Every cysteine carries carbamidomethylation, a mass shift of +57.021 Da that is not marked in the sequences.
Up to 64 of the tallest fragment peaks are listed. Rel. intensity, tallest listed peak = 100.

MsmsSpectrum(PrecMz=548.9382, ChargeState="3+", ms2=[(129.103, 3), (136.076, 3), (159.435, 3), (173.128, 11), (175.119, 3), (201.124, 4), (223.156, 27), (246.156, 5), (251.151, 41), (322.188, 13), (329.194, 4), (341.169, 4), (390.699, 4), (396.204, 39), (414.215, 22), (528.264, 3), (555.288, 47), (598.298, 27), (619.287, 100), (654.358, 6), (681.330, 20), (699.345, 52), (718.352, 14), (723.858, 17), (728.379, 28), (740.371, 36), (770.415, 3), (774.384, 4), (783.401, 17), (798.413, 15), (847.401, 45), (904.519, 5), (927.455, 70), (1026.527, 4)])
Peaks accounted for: 175.12 (y1); 246.16 (y2); 619.29 (y5); 718.35 (y6); 847.40 (y7); 329.19 (b3); 598.30 (b6); 699.35 (b7); 798.41 (b8); 927.46 (b9); 1026.53 (b10); 555.29 (y5-CH4SO); 654.36 (y6-CH4SO); 783.40 (y7-CH4SO); 681.33 (b7-H2O); 341.17 (b7-H2O^2); 770.42 (a8); 173.13 (int TV-CO); 201.12 (int TV)
Putative peptide: RATPGDTVEVPM(ox)EAR, 0.99
PTMs: oxidation on M12
Formula: C67H113N21O25S
Error: -0.6 ppm
Explained intensity: 64%
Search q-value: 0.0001
Neutral mass: 1643.793 Da

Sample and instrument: Organisms in this study: Spodoptera frugiperda and Trichoplusia ni. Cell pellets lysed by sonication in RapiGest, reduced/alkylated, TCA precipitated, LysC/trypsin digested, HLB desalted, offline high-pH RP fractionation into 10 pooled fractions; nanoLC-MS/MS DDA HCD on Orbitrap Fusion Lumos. Protein cleavage by trypsin. Fragment m/z values are singly charged equivalents where a charge could be assigned, and as recorded otherwise.